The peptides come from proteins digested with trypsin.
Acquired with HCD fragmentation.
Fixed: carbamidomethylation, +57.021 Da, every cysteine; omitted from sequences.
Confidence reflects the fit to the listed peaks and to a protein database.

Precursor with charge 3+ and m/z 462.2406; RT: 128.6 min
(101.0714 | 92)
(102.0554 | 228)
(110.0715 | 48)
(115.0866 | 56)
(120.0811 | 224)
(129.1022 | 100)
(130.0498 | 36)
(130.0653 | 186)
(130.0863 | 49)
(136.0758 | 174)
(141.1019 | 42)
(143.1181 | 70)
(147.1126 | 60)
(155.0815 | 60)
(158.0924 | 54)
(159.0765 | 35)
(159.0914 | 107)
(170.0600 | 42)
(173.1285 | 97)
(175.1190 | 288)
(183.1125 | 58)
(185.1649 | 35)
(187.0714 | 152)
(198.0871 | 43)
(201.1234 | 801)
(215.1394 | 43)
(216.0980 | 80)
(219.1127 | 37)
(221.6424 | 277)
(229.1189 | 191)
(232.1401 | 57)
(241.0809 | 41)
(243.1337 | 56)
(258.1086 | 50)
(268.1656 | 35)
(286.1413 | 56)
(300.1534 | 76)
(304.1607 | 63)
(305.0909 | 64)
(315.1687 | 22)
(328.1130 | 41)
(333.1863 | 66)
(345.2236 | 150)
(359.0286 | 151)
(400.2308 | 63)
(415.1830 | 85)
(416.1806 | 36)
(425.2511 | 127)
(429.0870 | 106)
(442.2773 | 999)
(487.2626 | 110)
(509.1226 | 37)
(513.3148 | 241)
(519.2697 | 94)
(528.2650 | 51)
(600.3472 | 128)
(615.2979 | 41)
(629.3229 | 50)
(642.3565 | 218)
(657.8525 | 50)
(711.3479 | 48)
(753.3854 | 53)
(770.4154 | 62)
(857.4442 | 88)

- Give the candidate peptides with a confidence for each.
  DLGELSQEAPGLR (firm)

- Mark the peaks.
  101.0714 Imm-Q, 102.0554 Imm-E, 155.0815 internal PG, 158.0924 y1-NH3, 159.0765 internal GE-CO, 175.1190 y1, 187.0714 internal GE, 198.0871 internal SQ-H2O, 201.1234 a2, 215.1394 internal EL-CO, 216.0980 internal SQ, 221.6424 y4++, 229.1189 b2, 243.1337 internal EL, 258.1086 internal QE, 268.1656 internal PGL, 286.1413 b3, 300.1534 internal LGE, 345.2236 y3, 415.1830 b4, 416.1806 internal SQEA, 425.2511 y4-NH3, 442.2773 y4, 513.3148 y5, 528.2650 b5, 615.2979 b6, 642.3565 y6, 753.3854 y7-NH3, 770.4154 y7, 857.4442 y8